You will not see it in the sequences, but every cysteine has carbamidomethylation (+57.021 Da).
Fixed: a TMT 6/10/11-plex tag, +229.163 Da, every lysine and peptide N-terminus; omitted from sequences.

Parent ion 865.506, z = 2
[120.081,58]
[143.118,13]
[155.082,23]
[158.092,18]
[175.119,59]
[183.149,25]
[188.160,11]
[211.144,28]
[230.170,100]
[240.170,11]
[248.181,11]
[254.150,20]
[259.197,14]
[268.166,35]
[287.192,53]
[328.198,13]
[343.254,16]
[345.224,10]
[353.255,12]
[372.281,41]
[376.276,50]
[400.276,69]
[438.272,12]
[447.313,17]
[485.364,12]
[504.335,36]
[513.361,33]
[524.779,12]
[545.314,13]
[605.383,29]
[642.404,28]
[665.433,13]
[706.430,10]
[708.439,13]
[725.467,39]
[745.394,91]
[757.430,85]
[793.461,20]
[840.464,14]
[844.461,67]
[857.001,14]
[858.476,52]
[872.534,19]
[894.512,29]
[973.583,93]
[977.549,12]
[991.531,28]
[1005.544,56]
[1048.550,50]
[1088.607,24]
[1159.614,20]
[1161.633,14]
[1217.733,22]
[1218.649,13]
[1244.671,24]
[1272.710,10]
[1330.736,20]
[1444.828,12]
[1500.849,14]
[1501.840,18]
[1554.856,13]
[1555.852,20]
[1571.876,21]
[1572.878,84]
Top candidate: GLLEDTFPGLLGLR
Confidence in the match: 99%
Chemical formula: C77[13C]4H133N18[15N]O22
Calculated monoisotopic mass: 1728.9977 Da
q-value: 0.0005
Protein: Insulin-like growth factor-binding protein complex acid labile subunit (IGFALS, P35858)
Taxon: Homo sapiens
Assigned peaks:
120.081  immonium F
155.082  internal PG
158.092  y1-NH3
175.119  y1
230.170  intact tag
259.197  a1
268.166  internal PGL
287.192  b1
328.198  y3-NH3
345.224  y3
372.281  a2
400.276  b2
438.272  internal PGLLG
485.364  a3
513.361  b3
642.404  b4
708.439  y7-NH3
725.467  y7
757.430  b5
840.464  b6-H2O
857.001  p-NH3++
858.476  b6
872.534  y8
973.583  y9
977.549  a7
1005.544  b7
1088.607  y10
1159.614  b9
1272.710  b10
1330.736  y12

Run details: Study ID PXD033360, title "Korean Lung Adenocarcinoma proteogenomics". Sample organism: Homo sapiens. The sample: material: lung tissue; clinical group: never-smoker lung adenocarcinoma without EGFR or ALK alteration; extract: tryptic peptides, high-pH reversed-phase fraction, global proteome; fraction: 20. The peptides come from proteins digested with trypsin. The fragmentation method was HCD, and the measurements were made on Q Exactive.